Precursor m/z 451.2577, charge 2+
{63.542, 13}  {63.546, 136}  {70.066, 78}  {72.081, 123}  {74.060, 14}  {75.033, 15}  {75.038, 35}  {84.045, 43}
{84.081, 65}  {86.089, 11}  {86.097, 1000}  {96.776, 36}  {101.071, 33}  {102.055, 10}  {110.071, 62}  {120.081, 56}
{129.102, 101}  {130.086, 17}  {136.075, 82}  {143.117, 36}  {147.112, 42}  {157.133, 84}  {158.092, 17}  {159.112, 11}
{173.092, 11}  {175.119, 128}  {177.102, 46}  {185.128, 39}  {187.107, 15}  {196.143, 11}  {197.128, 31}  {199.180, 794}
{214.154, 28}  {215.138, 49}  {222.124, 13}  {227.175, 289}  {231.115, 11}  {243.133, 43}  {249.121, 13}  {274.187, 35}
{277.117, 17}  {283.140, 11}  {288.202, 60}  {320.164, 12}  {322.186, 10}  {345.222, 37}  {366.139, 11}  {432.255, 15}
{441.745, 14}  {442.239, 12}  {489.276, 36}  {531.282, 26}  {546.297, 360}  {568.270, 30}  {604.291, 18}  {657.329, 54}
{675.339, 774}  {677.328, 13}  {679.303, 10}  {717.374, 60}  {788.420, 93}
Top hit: LLEGGSAVR
How sure: firm, 99%
Modified residues: none
Elemental formula: C38H68N12O13
Error: -2.3 ppm
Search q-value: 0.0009
Residues whose order the peaks leave open: none
Fragment matches: Imm-V (72.081); Imm-E-H2O (84.045); Imm-L/I (86.097); Imm-E (102.055); y1-NH3 (158.092); y1 (175.119); a2 (199.180); internal LE-CO (215.138); b2 (227.175); internal LE (243.133); y2 (274.187); y3 (345.222); y4 (432.255); y5 (489.276); y6 (546.297); y7-H2O (657.329); y7 (675.339); y8 (788.420)

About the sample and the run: Sample details: organism: Synechococcus; treatment: cyanophage infection. The proteins had been digested by trypsin. For these measurements the instrument was Q Exactive and fragmentation was done by HCD.